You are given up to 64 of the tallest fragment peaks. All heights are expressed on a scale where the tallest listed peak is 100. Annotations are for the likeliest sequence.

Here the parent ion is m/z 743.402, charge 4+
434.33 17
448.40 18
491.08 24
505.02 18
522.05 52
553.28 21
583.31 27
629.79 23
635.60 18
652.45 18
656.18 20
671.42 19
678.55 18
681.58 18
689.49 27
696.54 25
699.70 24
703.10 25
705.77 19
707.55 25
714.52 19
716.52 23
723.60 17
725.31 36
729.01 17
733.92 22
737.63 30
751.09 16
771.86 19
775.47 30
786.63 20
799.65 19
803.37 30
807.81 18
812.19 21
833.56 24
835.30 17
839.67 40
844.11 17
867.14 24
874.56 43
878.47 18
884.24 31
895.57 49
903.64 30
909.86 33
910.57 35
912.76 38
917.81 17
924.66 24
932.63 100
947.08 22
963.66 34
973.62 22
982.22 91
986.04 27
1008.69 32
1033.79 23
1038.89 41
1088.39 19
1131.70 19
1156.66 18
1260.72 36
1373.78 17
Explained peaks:
b8++ 448.40
b9++ 505.02
y7+ 775.47
b14++ 799.65
b8+ 895.57
y8+ 903.64
y24+++ 909.86
y16++ 932.63
y17++ 982.22
b9+ 1008.69
y18++ 1038.89
y19++ 1088.39
y10+ 1131.70
y11+ 1260.72
y12+ 1373.78
Likeliest peptide: DKPLKDVVIVDC[+57.0215]NTIEVEKPFAIAKE (firm)
Modified residues: carbamidomethylation on C12; Formula: C133H220N32O42S; Theoretical neutral mass: 2969.5784 Da; Share of listed intensity explained: 32%; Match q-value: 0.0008; Protein's organism: Pogona vitticeps; Residues whose order the peaks leave open: D1-K2, P3-V7, D11-T14, V17-E18, P20-E26

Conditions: Taxonomy: Pogona vitticeps. Enzyme used for proteolysis: trypsin. Run on Orbitrap Fusion Lumos. Expect fragment mass errors of up to 0.5 m/z.